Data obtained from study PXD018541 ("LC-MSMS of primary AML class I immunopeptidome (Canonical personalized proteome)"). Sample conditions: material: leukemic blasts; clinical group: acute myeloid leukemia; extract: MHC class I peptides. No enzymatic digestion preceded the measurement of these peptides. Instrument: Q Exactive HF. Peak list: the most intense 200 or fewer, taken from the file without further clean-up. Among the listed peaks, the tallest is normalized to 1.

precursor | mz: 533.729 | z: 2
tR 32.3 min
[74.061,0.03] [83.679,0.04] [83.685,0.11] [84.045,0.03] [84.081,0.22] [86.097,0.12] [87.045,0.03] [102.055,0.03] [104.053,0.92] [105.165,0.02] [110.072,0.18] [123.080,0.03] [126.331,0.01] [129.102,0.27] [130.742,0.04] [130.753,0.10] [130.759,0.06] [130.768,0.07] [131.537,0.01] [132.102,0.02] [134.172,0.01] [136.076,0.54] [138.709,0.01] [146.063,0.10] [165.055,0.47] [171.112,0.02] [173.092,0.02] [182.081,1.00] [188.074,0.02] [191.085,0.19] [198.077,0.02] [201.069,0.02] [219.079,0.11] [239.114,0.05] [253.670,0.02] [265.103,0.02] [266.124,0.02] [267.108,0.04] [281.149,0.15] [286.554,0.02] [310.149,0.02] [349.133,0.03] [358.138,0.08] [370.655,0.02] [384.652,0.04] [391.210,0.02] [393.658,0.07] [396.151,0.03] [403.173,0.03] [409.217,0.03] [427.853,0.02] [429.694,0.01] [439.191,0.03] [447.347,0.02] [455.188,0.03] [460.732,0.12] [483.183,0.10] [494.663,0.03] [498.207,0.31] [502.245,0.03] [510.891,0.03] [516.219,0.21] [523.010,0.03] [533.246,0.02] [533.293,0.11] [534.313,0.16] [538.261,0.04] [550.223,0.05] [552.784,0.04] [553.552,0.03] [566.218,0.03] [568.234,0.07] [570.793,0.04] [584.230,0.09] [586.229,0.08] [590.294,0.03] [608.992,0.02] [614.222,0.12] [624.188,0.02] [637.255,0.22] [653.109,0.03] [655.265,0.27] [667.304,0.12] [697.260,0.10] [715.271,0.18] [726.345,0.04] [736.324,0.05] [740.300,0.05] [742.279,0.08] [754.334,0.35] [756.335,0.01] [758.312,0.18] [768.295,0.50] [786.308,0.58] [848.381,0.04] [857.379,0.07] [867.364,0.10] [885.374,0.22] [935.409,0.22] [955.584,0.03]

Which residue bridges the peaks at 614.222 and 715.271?
Subtraction gives 101.049, which matches the residue mass of threonine (T) (101.048).

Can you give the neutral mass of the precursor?
From (m/z − 1.00728) × 2 we get 1065.443 Da.

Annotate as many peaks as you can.
- y1 +Y, 182.081
- y2 +V, 281.149
- y5 +HTA, 590.294
- y7 +EE, 848.381
- y8 +S, 935.409
- b2 +MS, 219.079
- b5 +EEH, 614.222
- b6 +T, 715.271
- b6^2, 358.138
- b7 +A, 786.308
- b7^2, 393.658
- b8 +V, 885.374
- b2-H2O, 201.069
- b6-H2O, 697.260
- b6-H2O^2, 349.133
- b7-H2O, 768.295
- b7-H2O^2, 384.652
- b8-H2O, 867.364
- a2, 191.085
- a5, 586.229
- a7, 758.312
- a8, 857.379
- int. AV, 171.112
- int. TA, 173.092
- int. HT, 239.114
- int. EH, 267.108
- int. HTA, 310.149
- int. EEH, 396.151
- int. HTAV, 409.217
- int. EHTA, 439.191
- int. SEEH, 483.183
- imm. T, 74.061
- imm. E-H2O, 84.045
- imm. E, 102.055
- imm. M, 104.053
- imm. H, 110.072
- imm. Y, 136.076

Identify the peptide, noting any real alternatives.
MSEEHTAVY, 0.99